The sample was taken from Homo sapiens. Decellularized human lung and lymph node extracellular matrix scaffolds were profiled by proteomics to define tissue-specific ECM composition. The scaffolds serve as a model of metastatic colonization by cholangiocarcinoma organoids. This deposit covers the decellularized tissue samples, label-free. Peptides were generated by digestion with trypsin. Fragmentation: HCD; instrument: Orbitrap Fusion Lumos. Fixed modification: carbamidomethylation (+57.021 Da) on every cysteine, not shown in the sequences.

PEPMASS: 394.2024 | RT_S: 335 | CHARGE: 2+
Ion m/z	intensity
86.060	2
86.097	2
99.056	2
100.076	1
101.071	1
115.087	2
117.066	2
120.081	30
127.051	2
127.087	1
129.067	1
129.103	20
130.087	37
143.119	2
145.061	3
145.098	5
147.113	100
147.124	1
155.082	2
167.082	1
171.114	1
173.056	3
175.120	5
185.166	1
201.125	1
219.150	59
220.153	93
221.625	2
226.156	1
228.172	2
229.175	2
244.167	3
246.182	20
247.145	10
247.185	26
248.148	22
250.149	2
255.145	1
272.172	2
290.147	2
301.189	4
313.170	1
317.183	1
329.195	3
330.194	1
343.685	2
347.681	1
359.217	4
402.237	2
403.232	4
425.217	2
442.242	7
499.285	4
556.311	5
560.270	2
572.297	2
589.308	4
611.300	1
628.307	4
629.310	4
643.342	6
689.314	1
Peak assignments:
ion	m/z
y1	147.113
y2	244.167
y3	301.189
y4	402.237
y5	499.285
y5++	250.149
y6	556.311
y7	643.342
b2	145.061
y1-H2O	129.103
y1-NH3	130.087
y2-H2O	226.156
y7-H2O++	313.170
b2-H2O	127.051
a2	117.066
Candidates, best first:
- GSSGPTGPK	99%
Chemical formula: C32H54N10O13
Calculated mass: 786.3872 Da
Error: +3.9 ppm
Matched intensity: 36%
Source protein: Collagen alpha-1(V) chain (COL5A1, P20908)
Protein positions: 1546-1554
Precursor neutral mass: 786.390 Da
Order not shown by the fragments: G1-S2